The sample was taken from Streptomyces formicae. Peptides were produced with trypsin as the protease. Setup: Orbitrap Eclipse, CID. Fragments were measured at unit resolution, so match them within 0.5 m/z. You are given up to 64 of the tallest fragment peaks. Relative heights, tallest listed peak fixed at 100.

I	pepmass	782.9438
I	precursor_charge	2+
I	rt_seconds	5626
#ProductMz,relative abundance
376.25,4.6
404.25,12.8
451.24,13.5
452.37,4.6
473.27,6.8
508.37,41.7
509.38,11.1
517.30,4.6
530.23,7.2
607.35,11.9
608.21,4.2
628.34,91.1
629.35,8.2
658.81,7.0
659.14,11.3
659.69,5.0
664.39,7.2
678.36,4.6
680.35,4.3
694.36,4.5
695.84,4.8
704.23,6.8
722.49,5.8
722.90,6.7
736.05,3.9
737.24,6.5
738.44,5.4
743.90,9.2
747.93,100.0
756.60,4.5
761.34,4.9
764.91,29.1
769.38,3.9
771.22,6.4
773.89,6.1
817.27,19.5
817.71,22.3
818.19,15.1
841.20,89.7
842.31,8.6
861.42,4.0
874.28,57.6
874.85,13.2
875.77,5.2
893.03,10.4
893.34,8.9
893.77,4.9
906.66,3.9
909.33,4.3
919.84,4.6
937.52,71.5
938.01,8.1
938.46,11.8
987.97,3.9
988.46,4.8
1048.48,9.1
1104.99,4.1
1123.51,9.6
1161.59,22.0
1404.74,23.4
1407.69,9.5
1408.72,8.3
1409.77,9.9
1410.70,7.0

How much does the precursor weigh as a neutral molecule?
Applying (m/z − 1.00728) × 2 yields 1563.873 Da.

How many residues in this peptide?
11 residues.

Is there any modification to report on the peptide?
Yes (a TMTpro tag on the N-terminus).

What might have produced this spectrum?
{"(+304.21)-VIFGTDWPLGR": "firm, 98%"}

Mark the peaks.
| m/z | ion |
|---|---|
| 628.34 | y5 |
| 937.52 | b6 |
| 1161.59 | y10 |
| 451.24 | y8 2+ |
| 404.25 | b1 |
| 1123.51 | b7 |
| 1048.48 | y9 |
| 629.35 | y5 isotope |
| 664.39 | b3 |
| 773.89 | precursor-H2O 2+ |
| 517.30 | b2 |
| 376.25 | a1 |

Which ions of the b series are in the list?
b1, b2, b3, b6 and b7.